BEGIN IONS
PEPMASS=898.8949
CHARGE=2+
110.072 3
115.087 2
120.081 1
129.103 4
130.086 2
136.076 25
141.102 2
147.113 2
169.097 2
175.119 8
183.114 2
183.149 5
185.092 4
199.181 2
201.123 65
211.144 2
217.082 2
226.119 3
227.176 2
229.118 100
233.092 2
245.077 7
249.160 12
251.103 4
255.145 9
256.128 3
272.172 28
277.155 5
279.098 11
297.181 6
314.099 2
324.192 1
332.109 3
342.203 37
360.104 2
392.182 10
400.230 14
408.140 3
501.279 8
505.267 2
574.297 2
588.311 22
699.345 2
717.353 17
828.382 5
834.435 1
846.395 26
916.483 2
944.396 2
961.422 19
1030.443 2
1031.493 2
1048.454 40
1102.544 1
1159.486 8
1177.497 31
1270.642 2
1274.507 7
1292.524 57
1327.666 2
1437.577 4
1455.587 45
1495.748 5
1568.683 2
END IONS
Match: DLLYDESDEESTGAPR
ID confidence: very high, 99%
Modifications: none | Elemental formula: C74H113N19O33 | Calculated mass: 1795.7748 Da | Mass error: +0.2 ppm | Matched intensity: 92% | Bond coverage: 13 of 15 | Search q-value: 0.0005 | Precursor neutral mass: 1795.775 Da | Stretches of unproven order: D1-L2, G13-A14
What each peak is:
* 136.076 = immonium Y
* 141.102 = int(AP-CO)
* 169.097 = int(AP)
* 175.119 = y1
* 199.181 = int(LL-CO)
* 201.123 = a2
* 217.082 = int(ES)
* 226.119 = int(GAP)
* 227.176 = int(LL)
* 229.118 = b2
* 245.077 = int(DE)
* 249.160 = int(LY-CO)
* 251.103 = int(YD-CO)
* 255.145 = y2-NH3
* 272.172 = y2
* 277.155 = int(LY)
* 279.098 = int(YD)
* 314.099 = int(DES-H2O)
* 324.192 = b3-H2O
* 332.109 = int(DES)
* 342.203 = b3
* 392.182 = int(LYD)
* 400.230 = y4
* 408.140 = int(YDE)
* 501.279 = y5
* 505.267 = b4
* 588.311 = y6
* 699.345 = y7-H2O
* 717.353 = y7
* 828.382 = y8-H2O
* 846.395 = y8
* 944.396 = y9-NH3
* 961.422 = y9
* 1030.443 = y10-H2O
* 1048.454 = y10
* 1159.486 = y11-H2O
* 1177.497 = y11
* 1274.507 = y12-H2O
* 1292.524 = y12
* 1437.577 = y13-H2O
* 1455.587 = y13
* 1568.683 = y14

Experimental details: Species listed for the study: Spodoptera frugiperda and Trichoplusia ni. Sample details: strain: Sf21; material: cells; extract: tryptic peptides, high pH reversed-phase prefractionated; method: MaxQuant Andromeda peak list, HCD FTMS. Digested with trypsin. Fragment m/z values are singly charged equivalents where a charge could be assigned, and as recorded otherwise.